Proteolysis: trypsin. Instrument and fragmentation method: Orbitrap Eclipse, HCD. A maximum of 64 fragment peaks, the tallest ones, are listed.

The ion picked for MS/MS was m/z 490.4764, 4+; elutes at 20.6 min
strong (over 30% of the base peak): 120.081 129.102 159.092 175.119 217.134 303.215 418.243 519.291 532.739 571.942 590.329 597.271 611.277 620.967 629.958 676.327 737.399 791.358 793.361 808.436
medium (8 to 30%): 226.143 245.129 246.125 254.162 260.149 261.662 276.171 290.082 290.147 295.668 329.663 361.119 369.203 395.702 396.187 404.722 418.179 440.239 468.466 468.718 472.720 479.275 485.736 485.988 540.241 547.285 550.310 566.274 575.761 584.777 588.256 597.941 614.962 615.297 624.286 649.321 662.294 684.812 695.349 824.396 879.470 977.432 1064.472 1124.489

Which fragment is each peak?
y1 +R	175.12
y2 +K	303.22
y3 +D	418.24
y4 +E	547.29
y5 +E	676.33
y6 +D	791.36
y6++	396.19
y7 +W	977.43
y8 +S	1064.47
y8++	532.74
y9++ +E	597.27
y15+++	629.96
y15++++	472.72
b5	550.31
b10++	584.78
y5-H2O++	329.66
y9-H2O++	588.26
b10-H2O++	575.76
PRPQ internal	479.28
PRPQSE internal	695.35
imm(W)	159.09

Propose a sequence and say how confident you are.
- APRPQSEESWDEEDKR (prob. 99%)